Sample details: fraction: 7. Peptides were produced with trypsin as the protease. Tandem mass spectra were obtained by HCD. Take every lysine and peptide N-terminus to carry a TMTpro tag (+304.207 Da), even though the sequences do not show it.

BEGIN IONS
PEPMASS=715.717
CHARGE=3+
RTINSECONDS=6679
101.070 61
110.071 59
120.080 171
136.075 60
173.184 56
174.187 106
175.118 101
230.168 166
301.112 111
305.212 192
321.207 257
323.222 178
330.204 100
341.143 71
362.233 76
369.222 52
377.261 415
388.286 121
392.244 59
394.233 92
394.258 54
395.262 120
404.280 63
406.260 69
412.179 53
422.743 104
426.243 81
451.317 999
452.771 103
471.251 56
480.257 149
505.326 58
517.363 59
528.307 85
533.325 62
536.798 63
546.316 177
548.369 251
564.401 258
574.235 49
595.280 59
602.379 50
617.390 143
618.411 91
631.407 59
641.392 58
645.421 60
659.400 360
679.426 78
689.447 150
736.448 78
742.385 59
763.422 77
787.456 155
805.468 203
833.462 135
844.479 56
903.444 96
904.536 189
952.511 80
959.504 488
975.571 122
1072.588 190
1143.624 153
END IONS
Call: GPSLQGDLAVS(+79.97)GDIK
How sure: very high, 99%
Modified residues: phosphorylation on S11; Molecular formula: C78[13C]14H156N19[15N]4O32P; Calculated monoisotopic mass: 2144.1375 Da; Matched intensity: 50%; Bond coverage: 13 of 14; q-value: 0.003; Measured neutral mass: 2144.129 Da
Ions assigned:
| m/z | ion |
|---|---|
| 451.317 | y1 +K |
| 564.401 | y2 +I |
| 679.426 | y3 +D |
| 736.448 | y4 +G |
| 903.444 | y5 +S(+79.97) |
| 362.233 | b1 +G |
| 546.316 | b3 +PS |
| 659.400 | b4 +L |
| 787.456 | b5 +Q |
| 844.479 | b6 +G |
| 959.504 | b7 +D |
| 1072.588 | b8 +L |
| 1143.624 | b9 +A |
| 805.468 | y5-H3PO4 |
| 904.536 | y6-H3PO4 |
| 452.771 | y6-H3PO4++ |
| 975.571 | y7-H3PO4 |
| 528.307 | b3-H2O |
| 641.392 | b4-H2O |
| 631.407 | a4 |
| 301.112 | int(QGD) |
| 101.070 | immonium Q |
| 305.212 | tag ion |